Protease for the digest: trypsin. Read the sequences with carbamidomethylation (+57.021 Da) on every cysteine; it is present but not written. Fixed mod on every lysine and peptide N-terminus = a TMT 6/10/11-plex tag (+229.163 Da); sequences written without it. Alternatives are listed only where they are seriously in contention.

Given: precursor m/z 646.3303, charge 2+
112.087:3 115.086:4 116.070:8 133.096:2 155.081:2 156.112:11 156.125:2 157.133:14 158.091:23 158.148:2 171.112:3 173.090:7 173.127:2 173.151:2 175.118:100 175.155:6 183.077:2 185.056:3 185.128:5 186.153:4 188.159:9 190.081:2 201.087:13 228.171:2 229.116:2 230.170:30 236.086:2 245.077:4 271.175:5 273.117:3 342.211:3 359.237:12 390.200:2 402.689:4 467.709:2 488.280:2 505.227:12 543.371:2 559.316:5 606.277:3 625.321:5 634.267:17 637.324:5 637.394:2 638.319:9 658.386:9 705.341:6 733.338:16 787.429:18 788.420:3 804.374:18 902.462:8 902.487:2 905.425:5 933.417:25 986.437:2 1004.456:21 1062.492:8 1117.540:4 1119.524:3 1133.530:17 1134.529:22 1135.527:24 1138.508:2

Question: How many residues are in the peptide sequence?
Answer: Residue count: 9.

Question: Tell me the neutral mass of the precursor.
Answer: 1290.646 Da, found by subtracting 1.00728 from the m/z and multiplying the difference by 2.

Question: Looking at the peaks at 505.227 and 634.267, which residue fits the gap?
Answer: The peaks are 129.040 apart, matching glutamate (E) with residue mass 129.043.

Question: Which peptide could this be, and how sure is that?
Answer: {"CDEVAEALR": "firm, 99%"}

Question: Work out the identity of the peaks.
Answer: 175.118 is y(1), 230.170 is cleaved tag, 933.417 is b(6), 158.091 is y(1)-NH3, 1004.456 is b(7), 804.374 is b(5), 787.429 is y(7), 634.267 is b(3), 733.338 is b(4), 157.133 is int AL-CO, 201.087 is int AE, 505.227 is b(2), 359.237 is y(3), 658.386 is y(6), 902.462 is y(8), 173.090 is int AE-CO, 705.341 is a(4), 559.316 is y(5), 905.425 is a(6), 637.324 is precursor-H2O^2, 185.128 is int AL, 271.175 is y(2)-NH3, 1117.540 is b(8), 245.077 is int DE, 112.087 is imm. R-NH3, 606.277 is a(3), 171.112 is int VA, 342.211 is y(3)-NH3, 229.116 is int EV, 390.200 is b(1), 183.077 is int AE-H2O, 488.280 is y(4), 986.437 is b(7)-H2O

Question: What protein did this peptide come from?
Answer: DEAD box RNA helicase (HaLaN_16122, A0A699ZCV3, Haematococcus lacustris), residues 429 to 437; the same sequence is also encoded elsewhere (other genes: 1).